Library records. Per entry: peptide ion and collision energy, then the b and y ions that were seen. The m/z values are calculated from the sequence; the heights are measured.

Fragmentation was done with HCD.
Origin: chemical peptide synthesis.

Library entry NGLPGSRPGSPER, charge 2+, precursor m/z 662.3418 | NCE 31
172.072	75	b(2)
175.119	100	y(1)
285.156	62	b(3)
520.268	72	y(10)²⁺
576.810	13	y(11)²⁺
642.321	61	y(6)
682.363	35	b(7)
1039.528	17	y(10)
1149.565	94	b(12)

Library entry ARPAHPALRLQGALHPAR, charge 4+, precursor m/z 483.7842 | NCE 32
172.108	4	y(3)²⁺
175.119	41	y(1)
228.146	9	b(2)
240.638	13	y(4)²⁺
241.142	5	y(7)³⁺
246.156	4	y(2)
267.151	20	b(5)²⁺
297.180	3	y(5)²⁺
315.677	3	b(6)²⁺
325.198	1	b(3)
343.209	90	y(3)
351.196	3	b(7)²⁺
396.235	14	b(4)
447.262	13	b(13)³⁺
467.281	100	y(13)³⁺
480.268	30	y(4)
484.956	4	b(14)³⁺
512.967	5	y(14)³⁺
530.643	7	b(15)³⁺
533.294	62	b(5)
568.997	8	y(16)³⁺
593.352	9	y(5)
616.373	12	y(11)²⁺
634.870	5	b(12)²⁺
651.891	31	y(12)²⁺
670.389	19	b(13)²⁺
700.418	100	y(13)²⁺
726.931	74	b(14)²⁺
795.460	8	b(15)²⁺

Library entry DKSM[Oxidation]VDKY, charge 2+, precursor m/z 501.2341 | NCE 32
182.081	81	y(1)
244.129	97	b(2)
310.176	72	y(2)
331.161	15	b(3)
425.203	33	y(3)
443.721	38	y(7)²⁺
478.197	13	b(4)
524.271	18	y(4)
577.265	27	b(5)
671.307	16	y(5)
692.292	64	b(6)
758.339	100	y(6)
820.387	16	b(7)

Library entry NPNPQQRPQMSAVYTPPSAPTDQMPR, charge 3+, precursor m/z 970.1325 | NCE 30
212.103	23	b(2)
531.271	11	y(4)
550.264	11	y(10)²⁺
598.790	100	y(11)²⁺
675.323	20	b(12)²⁺
724.857	21	b(13)²⁺
806.388	6	b(14)²⁺
835.417	5	b(7)
844.398	16	y(7)
856.912	4	b(15)²⁺
915.435	6	y(8)
1099.520	36	y(10)
1196.573	85	y(11)
1292.126	14	y(23)²⁺
1297.620	12	y(12)
1349.638	5	b(12)
1448.706	6	b(13)
1460.684	5	y(13)
1712.817	6	b(15)